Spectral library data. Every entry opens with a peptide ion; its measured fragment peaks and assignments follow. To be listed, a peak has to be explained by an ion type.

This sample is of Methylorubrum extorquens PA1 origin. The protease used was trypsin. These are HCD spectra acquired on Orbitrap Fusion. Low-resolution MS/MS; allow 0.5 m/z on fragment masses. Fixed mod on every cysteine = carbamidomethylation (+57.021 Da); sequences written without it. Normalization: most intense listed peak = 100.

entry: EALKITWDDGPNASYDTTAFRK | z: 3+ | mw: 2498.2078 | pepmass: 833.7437
# M/Z	relative abundance	Annotation
129.11	29	y1-H2O
201.07	16	b2
314.15	19	b3
521.48	13	y4
714.66	47	y13++
772.07	20	y14++
827.93	100	precursor-H2O+++
973.12	28	y17++
1029.88	39	y18++
$$$$
How sure: 0.99

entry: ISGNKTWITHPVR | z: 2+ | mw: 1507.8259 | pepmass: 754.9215
# M/Z	relative abundance	Annotation
175.04	27	y1
201.07	12	b2
344.23	13	a4
371.21	78	y3
483.43	10	b5-NH3
500.16	16	b5
508.39	27	y4
569.49	20	y9++
601.55	22	b6
609.49	44	y5
610.43	9	y5 iso1
655.08	24	y11++
668.11	14	b12++
698.57	46	y12++
722.69	36	y6
723.54	18	y6 iso1
787.61	11	b7
908.60	70	y7
1009.67	100	y8
1010.66	19	y8 iso1
1120.79	13	b10-H2O or y9-NH3
1137.74	18	y9
1138.86	31	b10
1308.89	10	y11
$$$$
How sure: 0.99

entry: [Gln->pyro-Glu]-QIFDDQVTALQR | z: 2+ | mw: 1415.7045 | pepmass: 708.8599
# M/Z	relative abundance	Annotation
120.12	36	imm(F)
175.05	19	y1
286.21	4	y2-NH3
303.20	25	y2
372.31	9	b3
416.46	35	y3
470.31	6	b4-NH3
487.30	43	b4
488.23	13	b4 iso1
570.50	5	y5-H2O
588.51	100	y5
589.53	9	y5 iso1
602.39	16	b5
687.56	40	y6
688.43	9	y6 iso1
730.32	10	b6
811.54	3	b7-H2O
815.56	11	y7
816.48	7	y7 iso1
829.63	6	b7
1045.64	10	y9
$$$$
How sure: 0.99